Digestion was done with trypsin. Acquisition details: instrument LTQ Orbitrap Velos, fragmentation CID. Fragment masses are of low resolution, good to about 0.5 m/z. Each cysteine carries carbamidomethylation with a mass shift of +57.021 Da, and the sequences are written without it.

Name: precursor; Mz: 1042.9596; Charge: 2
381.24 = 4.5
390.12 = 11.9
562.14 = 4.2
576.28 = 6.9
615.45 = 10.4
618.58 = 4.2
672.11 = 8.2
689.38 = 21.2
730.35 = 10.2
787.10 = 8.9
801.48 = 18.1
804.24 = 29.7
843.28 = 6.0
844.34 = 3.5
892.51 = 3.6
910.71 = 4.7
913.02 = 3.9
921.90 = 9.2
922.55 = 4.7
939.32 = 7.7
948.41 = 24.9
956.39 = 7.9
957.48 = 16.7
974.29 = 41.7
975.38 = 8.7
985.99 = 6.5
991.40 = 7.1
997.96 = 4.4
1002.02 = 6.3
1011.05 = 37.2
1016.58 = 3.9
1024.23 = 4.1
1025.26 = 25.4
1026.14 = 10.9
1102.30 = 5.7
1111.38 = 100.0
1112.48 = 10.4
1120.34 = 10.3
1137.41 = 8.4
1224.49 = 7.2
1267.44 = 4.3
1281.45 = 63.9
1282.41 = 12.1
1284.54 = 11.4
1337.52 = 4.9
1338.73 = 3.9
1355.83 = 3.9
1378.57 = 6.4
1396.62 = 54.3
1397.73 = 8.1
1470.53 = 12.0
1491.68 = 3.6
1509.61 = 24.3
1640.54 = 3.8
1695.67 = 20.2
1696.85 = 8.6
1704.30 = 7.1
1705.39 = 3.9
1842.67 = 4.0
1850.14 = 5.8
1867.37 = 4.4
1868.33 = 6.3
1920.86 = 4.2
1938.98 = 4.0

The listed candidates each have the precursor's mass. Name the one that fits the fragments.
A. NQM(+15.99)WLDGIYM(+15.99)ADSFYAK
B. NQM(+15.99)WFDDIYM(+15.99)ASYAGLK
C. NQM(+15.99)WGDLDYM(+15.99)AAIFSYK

NQM(+15.99)WLDGIYM(+15.99)ADSFYAK, labeled A. b and y ions that find a matching peak: 26 for A, 8 for B and 10 for C.

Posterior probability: 0.99
Interpreted peaks: 381.24 y3, 390.12 b3, 576.28 b4, 615.45 y5, 672.11 b5-NH3, 689.38 b5, 730.35 y6, 787.10 b6-NH3, 801.48 y7, 804.24 b6, 843.28 b7-H2O, 913.02 y15-H2O²⁺, 921.90 y15²⁺, 948.41 y8, 956.39 b8-H2O, 957.48 b8-NH3, 974.29 b8, 975.38 b8+i, 985.99 y16²⁺, 1111.38 y9, 1112.48 y9+i, 1120.34 b9-NH3, 1137.41 b9, 1224.49 y10, 1267.44 b10-NH3, 1281.45 y11, 1282.41 y11+i, 1284.54 b10, 1337.52 b11-H2O, 1378.57 y12-H2O, 1396.62 y12, 1397.73 y12+i, 1470.53 b12, 1491.68 y13-H2O, 1509.61 y13, 1695.67 y14, 1696.85 y14+i, 1842.67 y15, 1920.86 b16-H2O, 1938.98 b16